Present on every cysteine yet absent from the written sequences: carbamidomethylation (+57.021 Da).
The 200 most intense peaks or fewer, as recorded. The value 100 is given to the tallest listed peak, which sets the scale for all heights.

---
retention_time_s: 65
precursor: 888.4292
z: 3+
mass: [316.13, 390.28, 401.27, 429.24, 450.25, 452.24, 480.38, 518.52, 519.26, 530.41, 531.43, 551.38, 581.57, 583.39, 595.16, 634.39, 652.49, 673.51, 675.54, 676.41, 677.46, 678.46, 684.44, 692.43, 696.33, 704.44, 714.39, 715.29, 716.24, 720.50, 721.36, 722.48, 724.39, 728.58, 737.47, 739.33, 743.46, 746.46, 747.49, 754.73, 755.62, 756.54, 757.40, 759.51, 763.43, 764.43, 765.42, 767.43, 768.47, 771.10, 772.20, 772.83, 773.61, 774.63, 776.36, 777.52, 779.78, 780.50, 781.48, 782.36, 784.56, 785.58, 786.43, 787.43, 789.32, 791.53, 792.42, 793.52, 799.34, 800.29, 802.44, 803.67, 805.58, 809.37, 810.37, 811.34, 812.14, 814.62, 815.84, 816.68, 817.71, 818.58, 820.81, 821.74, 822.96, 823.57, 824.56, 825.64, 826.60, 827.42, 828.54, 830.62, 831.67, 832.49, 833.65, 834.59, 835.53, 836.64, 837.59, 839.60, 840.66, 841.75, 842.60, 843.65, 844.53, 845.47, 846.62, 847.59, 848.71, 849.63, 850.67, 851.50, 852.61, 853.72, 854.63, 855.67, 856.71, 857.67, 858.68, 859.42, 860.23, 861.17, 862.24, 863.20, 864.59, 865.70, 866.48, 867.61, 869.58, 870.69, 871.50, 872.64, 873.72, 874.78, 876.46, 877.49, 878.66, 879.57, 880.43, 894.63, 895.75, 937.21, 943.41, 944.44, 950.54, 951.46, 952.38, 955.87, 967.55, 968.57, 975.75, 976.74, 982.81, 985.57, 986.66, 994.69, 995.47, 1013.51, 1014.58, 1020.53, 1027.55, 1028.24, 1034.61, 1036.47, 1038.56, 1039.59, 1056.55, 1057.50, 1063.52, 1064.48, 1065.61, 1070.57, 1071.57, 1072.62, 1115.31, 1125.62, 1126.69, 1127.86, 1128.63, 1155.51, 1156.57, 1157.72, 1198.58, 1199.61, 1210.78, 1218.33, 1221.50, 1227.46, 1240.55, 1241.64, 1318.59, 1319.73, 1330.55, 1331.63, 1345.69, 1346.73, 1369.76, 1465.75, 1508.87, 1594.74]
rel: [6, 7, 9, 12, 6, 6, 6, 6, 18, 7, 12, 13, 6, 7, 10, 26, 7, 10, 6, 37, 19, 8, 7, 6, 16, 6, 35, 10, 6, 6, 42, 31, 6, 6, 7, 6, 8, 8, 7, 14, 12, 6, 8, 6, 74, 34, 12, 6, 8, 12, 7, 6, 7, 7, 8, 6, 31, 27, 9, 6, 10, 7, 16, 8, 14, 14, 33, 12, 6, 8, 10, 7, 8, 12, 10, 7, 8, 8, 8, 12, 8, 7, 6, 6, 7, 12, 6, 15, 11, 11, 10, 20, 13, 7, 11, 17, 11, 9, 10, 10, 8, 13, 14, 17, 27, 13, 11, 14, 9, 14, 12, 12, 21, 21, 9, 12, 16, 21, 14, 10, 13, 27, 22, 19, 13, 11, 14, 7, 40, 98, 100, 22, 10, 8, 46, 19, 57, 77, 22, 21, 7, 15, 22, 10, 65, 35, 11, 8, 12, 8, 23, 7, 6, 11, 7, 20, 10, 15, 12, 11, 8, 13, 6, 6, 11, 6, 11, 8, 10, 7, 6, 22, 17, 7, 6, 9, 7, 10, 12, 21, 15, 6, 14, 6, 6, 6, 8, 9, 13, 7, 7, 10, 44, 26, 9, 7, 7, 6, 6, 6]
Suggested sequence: ARNEQDGGDLVYFQGHISPGIYAR
Conf.: secure
Formula: C117H175N35O37
Calculated mass: 2662.2888 Da
Precursor error: -8.6 ppm
Explained intensity: 20%
Cleavages seen: 11 of 23
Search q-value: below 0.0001
Order not shown by the fragments: A1-D6, G7-D9, P19-R24
Fragment ions: 763.43 [y7+] | 876.46 [y8+] | 676.41 [y6+] | 714.39 [b6+] | 764.43 [y7+ M+1] | 861.17 [y15++] | 975.75 [y18++] | 943.41 [b9+] | 1070.57 [y10+] | 1155.51 [b11+] | 894.63 [b16++] | 994.69 [b18++] | 677.46 [y6+ M+1] | 877.49 [y8+ M+1] | 696.33 [b6-H2O+] | 1013.51 [y9+] | 1156.57 [b11+ M+1] | 1198.58 [y11+] | 1014.58 [y9+ M+1] | 1056.55 [b10+] | 673.51 [y12++] | 715.29 [b6+ M+1] | 944.44 [b9+ M+1] | 1345.69 [y12+] | 1057.50 [b10+ M+1] | 1318.59 [b12+] | 1346.73 [y12+ M+1] | 1199.61 [y11+ M+1] | 1465.75 [b13+] | 1508.87 [y13+]

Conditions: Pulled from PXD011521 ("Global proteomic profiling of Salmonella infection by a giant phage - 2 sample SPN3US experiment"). Protein cleavage by trypsin. MS instrument: LTQ Orbitrap Velos. Fragment masses are of low resolution, good to about 0.5 m/z.